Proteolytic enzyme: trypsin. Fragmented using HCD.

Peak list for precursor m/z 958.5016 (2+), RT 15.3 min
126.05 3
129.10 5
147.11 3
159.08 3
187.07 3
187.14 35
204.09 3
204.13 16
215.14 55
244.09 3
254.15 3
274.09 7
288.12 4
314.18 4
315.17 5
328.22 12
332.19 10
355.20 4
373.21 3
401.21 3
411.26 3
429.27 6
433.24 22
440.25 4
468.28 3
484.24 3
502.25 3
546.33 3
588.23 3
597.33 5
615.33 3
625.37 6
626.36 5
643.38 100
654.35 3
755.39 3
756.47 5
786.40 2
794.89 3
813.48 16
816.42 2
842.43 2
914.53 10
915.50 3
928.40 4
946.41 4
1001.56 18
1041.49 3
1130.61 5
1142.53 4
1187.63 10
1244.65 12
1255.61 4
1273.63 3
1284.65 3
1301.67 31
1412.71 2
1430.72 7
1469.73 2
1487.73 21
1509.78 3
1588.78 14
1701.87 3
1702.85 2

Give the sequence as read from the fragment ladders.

The precursor's neutral mass is 1914.989 Da, given m/z 958.5016 and charge 2+.

Series: y; read from: C-terminus; start: water plus a proton (19.018):
y1 147.11: +128.09 = K
y2 204.13: +57.02 = G
y3 332.19: +128.06 = Q
y4 433.24: +101.05 = T
y5 546.33: +113.09 = L/I
y6 643.38: +97.05 = P
y8 813.48: +170.10 = a gap that fits A + V, or G + L/I (order open)
y9 914.53: +101.05 = T
y10 1001.56: +87.03 = S
y11 1130.61: +129.05 = E
y12 1187.63: +57.02 = G
y13 1244.65: +57.02 = G
y14 1301.67: +57.02 = G
y15 1430.72: +129.05 = E
y16 1487.73: +57.01 = G
y17 1588.78: +101.05 = T
y18 1701.87: +113.09 = L/I
From the end of the y ladder to the whole peptide (MH+): 214.13 = a gap that fits L/I + T (order open)

From the N-terminus, the b series, with one proton (1.007) as its origin:
b2 215.14: +214.13 = a gap that fits L/I + T (order open)
b3 328.22: +113.08 = L/I
b4 429.27: +101.05 = T
b 615.33: +186.06 = a gap that fits W, or A + D, or E + G (order open)
b 786.40: +171.07 = a gap that fits G + N (order open)
b 1273.63: +487.23 = an unresolved gap

From these steps alone: [gap 214.13]LTGEGGGEST[gap 170.10]PLTQGK. L stands for leucine or isoleucine, which have the same mass.

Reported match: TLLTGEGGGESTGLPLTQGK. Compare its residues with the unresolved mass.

214.13 = TL (calculated 214.132)
170.10 = GL (calculated 170.106)
Total: 1914.990 Da calculated, 1914.989 Da from the precursor.

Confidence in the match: firm
Peak assignments:
129.10	y(1)-H2O
147.11	y(1)
159.08	int. TG
187.07	int. GE
187.14	a(2)
204.13	y(2)
215.14	b(2)
244.09	int. GEG
288.12	int. TGE
314.18	y(3)-H2O
315.17	y(3)-NH3
328.22	b(3)
332.19	y(3)
401.21	int. LTGE
411.26	b(4)-H2O
429.27	b(4)
433.24	y(4)
440.25	int. PLTQ
468.28	b(5)-H2O
546.33	y(5)
597.33	b(6)-H2O
615.33	b(6)
625.37	y(6)-H2O
626.36	y(6)-NH3
643.38	y(6)
654.35	b(7)-H2O
786.40	b(9)
794.89	y(17)++
813.48	y(8)
842.43	y(18)-H2O++
914.53	y(9)
1001.56	y(10)
1130.61	y(11)
1142.53	b(13)-H2O
1187.63	y(12)
1244.65	y(13)
1255.61	b(14)-H2O
1273.63	b(14)
1284.65	y(14)-NH3
1301.67	y(14)
1412.71	y(15)-H2O
1430.72	y(15)
1469.73	y(16)-H2O
1487.73	y(16)
1588.78	y(17)
1701.87	y(18)